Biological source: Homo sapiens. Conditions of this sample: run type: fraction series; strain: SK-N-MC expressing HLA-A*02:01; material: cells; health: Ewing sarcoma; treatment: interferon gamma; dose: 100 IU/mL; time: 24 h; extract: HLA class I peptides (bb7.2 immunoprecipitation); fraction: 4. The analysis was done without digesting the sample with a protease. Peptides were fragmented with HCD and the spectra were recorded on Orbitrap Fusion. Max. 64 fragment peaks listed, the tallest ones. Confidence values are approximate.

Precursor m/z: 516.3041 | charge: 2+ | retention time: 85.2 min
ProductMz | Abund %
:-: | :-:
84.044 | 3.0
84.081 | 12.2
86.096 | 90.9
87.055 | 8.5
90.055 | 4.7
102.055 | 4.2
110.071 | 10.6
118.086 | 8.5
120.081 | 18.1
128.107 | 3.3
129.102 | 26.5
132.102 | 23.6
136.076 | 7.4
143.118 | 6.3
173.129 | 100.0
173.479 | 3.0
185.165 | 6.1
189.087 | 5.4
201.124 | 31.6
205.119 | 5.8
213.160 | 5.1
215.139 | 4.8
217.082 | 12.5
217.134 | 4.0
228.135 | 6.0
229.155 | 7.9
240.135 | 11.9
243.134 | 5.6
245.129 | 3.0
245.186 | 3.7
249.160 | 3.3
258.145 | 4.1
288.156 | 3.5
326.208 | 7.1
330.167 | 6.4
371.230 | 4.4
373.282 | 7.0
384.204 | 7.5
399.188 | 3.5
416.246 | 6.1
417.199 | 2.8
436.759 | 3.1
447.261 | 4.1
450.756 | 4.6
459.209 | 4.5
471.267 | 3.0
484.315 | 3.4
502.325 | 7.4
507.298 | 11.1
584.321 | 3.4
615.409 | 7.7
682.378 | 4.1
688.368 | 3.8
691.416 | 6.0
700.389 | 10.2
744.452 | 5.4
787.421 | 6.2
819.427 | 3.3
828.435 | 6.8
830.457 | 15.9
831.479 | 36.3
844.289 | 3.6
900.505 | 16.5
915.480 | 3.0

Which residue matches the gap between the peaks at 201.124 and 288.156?
The interval measures 87.032 and matches serine (S), residue mass 87.032.

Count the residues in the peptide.
It has 9 residues.

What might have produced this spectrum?
SLSEIEKLL (85%); SLSELKELL (15%)

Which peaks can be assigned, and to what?
84.044 [imm(E-H2O)] | 84.081 [imm(K-NH3)] | 86.096 [imm(L/I)] | 102.055 [imm(E)] | 132.102 [y1] | 173.129 [a2] | 189.087 [internal-SE-CO] | 201.124 [b2] | 215.139 [internal-EI-CO] | 217.082 [internal-SE] | 240.135 [internal-EK-H2O] | 243.134 [internal-EI] | 245.186 [y2] | 258.145 [internal-EK] | 288.156 [b3] | 330.167 [internal-LSE] | 371.230 [internal-IEK] | 373.282 [y3] | 399.188 [b4-H2O] | 416.246 [y7++] | 417.199 [b4] | 450.756 [b8++] | 459.209 [internal-SEIE] | 484.315 [y4-H2O] | 502.325 [y4] | 507.298 [precursor-H2O++] | 615.409 [y5] | 744.452 [y6] | 787.421 [b7] | 831.479 [y7] | 900.505 [b8]